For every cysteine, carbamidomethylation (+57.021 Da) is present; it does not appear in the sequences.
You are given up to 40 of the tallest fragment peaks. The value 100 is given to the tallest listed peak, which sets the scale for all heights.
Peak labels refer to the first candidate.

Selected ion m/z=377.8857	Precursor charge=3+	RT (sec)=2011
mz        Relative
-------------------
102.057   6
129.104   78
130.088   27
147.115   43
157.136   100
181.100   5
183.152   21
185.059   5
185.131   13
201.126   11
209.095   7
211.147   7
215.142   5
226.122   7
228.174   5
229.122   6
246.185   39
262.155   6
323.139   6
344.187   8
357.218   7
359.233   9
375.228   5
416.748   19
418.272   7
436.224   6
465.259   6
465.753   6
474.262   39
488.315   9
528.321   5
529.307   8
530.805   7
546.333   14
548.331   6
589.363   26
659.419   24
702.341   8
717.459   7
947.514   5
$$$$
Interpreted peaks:
m/z 102.057: immonium E
m/z 129.104: y1-H2O
m/z 130.088: y1-NH3
m/z 147.115: y1
m/z 157.136: a2
m/z 185.131: b2
m/z 201.126: internal ID-CO
m/z 215.142: internal TL
m/z 228.174: y2-H2O
m/z 229.122: internal ID
m/z 246.185: y2
m/z 344.187: internal TLE
m/z 357.218: y3-H2O
m/z 359.233: y6^2+
m/z 375.228: y3
m/z 416.748: y7^2+
m/z 465.259: y8-H2O^2+
m/z 465.753: y8-NH3^2+
m/z 474.262: y8^2+
m/z 488.315: y4
m/z 530.805: y9^2+
m/z 589.363: y5
m/z 717.459: y6
m/z 947.514: y8
Possible peptides: {"AIDDKTLEVK": "99%"}
Mods: none
Calculated mass: 1130.6183 Da
Precursor mass error: +15.0 ppm
Intensity explained: 77%
Bond coverage: 9 of 9
Measured neutral mass: 1130.635 Da
Residues whose order the peaks leave open: none

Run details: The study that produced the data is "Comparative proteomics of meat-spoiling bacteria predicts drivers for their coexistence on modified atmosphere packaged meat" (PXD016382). Conditions of this sample: material: bacterial cells; medium: meat simulation medium; time: exponential growth phase. Proteolysis: trypsin. Recorded with HCD fragmentation (instrument: Q Exactive HF-X).